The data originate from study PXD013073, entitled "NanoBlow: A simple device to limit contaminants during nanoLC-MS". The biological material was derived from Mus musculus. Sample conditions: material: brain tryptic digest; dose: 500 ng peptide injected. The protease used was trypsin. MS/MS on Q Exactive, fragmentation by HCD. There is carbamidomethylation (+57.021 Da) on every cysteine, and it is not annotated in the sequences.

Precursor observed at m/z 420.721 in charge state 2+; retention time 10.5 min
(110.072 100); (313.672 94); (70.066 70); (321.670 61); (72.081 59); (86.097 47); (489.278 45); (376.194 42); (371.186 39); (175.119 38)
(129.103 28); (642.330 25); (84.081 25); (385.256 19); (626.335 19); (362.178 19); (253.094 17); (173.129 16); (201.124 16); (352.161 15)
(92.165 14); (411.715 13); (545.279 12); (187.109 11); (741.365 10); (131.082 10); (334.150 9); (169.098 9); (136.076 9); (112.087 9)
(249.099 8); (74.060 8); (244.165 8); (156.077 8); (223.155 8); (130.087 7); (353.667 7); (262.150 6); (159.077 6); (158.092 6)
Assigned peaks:
y1 175.119
y2 262.150
y3 376.194
y4 489.278
y5 626.335
y5++ 313.672
y6 741.365
y6++ 371.186
b3 352.161
y1-NH3 158.092
y6-H2O++ 362.178
b3-H2O 334.150
a2 187.109
precursor-H2O++ 411.715
DH internal 253.094
V immonium 72.081
L/I immonium 86.097
H immonium 110.072
R-NH3 immonium 112.087
Candidates:
  VDHINSR (confident)
Mods: none | Backbone bonds with an ion: 6 of 6 | Species: Mus musculus | Stretches of unproven order: none